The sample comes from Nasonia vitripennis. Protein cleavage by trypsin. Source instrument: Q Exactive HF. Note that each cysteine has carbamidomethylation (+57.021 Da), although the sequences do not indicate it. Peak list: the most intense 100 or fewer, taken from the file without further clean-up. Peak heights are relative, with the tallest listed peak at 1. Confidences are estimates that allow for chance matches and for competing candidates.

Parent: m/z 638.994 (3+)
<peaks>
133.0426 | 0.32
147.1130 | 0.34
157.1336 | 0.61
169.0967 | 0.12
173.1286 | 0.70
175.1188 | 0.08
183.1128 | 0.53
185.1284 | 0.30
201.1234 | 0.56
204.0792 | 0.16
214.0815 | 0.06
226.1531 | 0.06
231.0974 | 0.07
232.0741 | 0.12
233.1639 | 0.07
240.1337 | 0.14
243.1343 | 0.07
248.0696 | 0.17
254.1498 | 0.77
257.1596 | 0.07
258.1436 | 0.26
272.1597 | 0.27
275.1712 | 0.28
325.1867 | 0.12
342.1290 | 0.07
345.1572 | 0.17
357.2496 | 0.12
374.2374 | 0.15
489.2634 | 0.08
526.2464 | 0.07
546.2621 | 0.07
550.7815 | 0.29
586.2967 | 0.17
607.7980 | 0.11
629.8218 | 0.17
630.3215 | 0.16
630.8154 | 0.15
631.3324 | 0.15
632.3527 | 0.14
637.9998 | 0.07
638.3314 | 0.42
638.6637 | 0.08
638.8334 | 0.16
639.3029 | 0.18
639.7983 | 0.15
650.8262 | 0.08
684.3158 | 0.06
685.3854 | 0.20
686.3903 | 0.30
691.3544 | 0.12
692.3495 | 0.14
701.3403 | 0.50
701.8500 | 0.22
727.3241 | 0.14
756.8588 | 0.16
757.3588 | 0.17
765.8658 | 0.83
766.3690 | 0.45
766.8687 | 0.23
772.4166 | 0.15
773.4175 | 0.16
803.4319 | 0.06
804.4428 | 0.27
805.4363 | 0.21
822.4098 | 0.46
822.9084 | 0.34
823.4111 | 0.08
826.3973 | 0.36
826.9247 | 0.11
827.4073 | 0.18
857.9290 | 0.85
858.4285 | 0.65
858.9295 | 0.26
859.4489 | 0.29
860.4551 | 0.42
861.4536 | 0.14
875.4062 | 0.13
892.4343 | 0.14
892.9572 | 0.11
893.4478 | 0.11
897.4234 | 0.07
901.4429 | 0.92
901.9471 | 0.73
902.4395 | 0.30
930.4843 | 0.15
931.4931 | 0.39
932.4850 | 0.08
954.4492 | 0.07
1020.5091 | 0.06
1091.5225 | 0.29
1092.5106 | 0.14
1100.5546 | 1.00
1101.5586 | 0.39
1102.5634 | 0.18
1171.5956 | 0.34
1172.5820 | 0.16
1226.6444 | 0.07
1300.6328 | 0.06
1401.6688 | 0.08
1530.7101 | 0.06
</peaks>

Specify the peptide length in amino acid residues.
Residues: 17.

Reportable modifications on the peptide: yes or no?
No, none to report.

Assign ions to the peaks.
147.1130 -> y1; 157.1336 -> AI-28 internal; 169.0967 -> AP internal; 173.1286 -> a2; 183.1128 -> b2-18; 185.1284 -> AI internal; 201.1234 -> b2; 226.1531 -> PK internal; 231.0974 -> ET internal; 243.1343 -> y4-17^2; 254.1498 -> b3-18; 257.1596 -> y2-18; 258.1436 -> y2-17; 272.1597 -> b3; 275.1712 -> y2; 374.2374 -> y3; 550.7815 -> y9^2; 586.2967 -> y10^2; 650.8262 -> y11^2; 692.3495 -> y12-18^2; 701.3403 -> y12^2; 727.3241 -> PKEDEQ internal; 756.8588 -> y13-18^2; 757.3588 -> y13-17^2; 765.8658 -> y13^2; 766.3690 -> y13^2 M+1; 766.8687 -> y13^2 M+2; 822.4098 -> y14^2; 822.9084 -> y14^2 M+1; 823.4111 -> y14^2 M+2; 857.9290 -> y15^2; 858.4285 -> y15^2 M+1; 858.9295 -> y15^2 M+2; 875.4062 -> y7; 892.4343 -> y16-18^2; 901.4429 -> y16^2; 901.9471 -> y16^2 M+1; 1100.5546 -> y9; 1101.5586 -> y9 M+1; 1102.5634 -> y9 M+2; 1171.5956 -> y10; 1300.6328 -> y11; 1401.6688 -> y12; 1530.7101 -> y13

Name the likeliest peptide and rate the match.
1. LSAIETEAPKEDEQVQK 0.99

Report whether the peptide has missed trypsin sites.
1 left uncut: after K10.

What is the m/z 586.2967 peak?
It is y10^2 at m/z 586.2967: the last 10 residues (APKEDEQVQK), charge 2+.

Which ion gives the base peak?
m/z 1100.5546 is y9: the last 9 residues (PKEDEQVQK), charge 1+.

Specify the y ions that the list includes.
y1, y2, y3, y7, y9, y10, y11, y12, y13, y14, y15 and y16.